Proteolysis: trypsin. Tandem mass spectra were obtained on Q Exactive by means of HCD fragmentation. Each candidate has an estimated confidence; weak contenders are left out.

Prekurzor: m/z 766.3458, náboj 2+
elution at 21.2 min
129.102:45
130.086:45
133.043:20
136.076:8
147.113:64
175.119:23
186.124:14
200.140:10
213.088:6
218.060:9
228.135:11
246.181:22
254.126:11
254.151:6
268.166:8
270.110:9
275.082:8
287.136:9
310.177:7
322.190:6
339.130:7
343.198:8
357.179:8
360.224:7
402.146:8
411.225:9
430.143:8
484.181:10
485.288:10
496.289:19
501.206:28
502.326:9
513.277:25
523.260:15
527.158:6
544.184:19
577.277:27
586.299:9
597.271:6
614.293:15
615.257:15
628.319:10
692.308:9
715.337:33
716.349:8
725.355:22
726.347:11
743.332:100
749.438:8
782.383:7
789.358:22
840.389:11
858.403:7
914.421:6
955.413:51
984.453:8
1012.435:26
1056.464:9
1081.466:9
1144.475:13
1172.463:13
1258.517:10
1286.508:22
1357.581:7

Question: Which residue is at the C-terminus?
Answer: Lysine, symbol K.

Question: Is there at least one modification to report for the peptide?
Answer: Yes, namely carbamidomethylation on C10.

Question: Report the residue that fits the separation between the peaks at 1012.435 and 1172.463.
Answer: Difference 160.028, in line with cysteine (C) with carbamidomethylation (residue mass 160.031).

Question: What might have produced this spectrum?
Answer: DDNRLEPDGC(cam)NVK - 99%

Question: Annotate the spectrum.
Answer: {"b6": 743.332, "y1": 147.113, "b8": 955.413, "y1-H2O": 129.102, "y1-NH3": 130.086, "a6": 715.337, "b4": 501.206, "y5": 577.277, "b9": 1012.435, "internal NRLE": 513.277, "y7": 789.358, "b11": 1286.508, "y2": 246.181, "immonium C(cam)": 133.043, "internal RLEP": 496.289, "internal PDGC(cam)N": 544.184, "b5": 614.293, "b10": 1172.463, "a10": 1144.475, "b7": 840.389, "a11": 1258.517, "b4-NH3": 484.181, "internal PDG": 270.110, "y6": 692.308, "a5": 586.299, "internal GC(cam)": 218.060, "internal PDGC(cam)": 430.143, "internal C(cam)N": 275.082, "y3-NH3": 343.198, "y3": 360.224, "internal PD": 213.088}

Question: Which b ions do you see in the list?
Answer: b4, b5, b6, b7, b8, b9, b10 and b11.